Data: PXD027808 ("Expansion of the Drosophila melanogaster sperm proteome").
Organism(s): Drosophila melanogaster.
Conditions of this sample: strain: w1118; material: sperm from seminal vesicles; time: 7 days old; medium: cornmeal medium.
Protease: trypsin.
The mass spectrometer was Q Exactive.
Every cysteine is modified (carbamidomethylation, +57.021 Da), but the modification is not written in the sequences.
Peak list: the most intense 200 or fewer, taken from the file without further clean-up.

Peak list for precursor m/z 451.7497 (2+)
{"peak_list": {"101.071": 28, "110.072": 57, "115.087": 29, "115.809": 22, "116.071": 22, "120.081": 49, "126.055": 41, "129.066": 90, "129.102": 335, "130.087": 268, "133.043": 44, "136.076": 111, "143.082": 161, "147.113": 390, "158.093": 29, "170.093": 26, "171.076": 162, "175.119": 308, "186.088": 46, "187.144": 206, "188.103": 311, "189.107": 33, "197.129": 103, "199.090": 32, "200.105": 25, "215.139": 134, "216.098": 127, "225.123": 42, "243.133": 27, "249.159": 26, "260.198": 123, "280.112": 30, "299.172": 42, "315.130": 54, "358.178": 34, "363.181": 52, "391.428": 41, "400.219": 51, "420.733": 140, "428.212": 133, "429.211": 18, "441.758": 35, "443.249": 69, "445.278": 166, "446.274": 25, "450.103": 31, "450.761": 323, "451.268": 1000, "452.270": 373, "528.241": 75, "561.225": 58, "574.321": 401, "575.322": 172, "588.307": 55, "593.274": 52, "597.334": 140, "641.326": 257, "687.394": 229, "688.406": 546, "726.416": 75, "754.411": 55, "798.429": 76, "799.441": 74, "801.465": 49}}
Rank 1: NTLENAIK [high]
Modifications: none; Error: -2.3 ppm; Share of listed intensity explained: 31%; Cleavages seen: 5 of 7; Protein's organism: Drosophila melanogaster; Precursor neutral mass: 901.485 Da
Annotation: [(147.113, "y1"), (260.198, "y2"), (445.278, "y4"), (574.321, "y5"), (216.098, "b2"), (129.102, "y1-H2O"), (130.087, "y1-NH3"), (188.103, "a2"), (299.172, "internal-NAI"), (315.130, "internal-ENA"), (428.212, "internal-LENA"), (189.107, "a2 isotope"), (575.322, "y5 isotope")]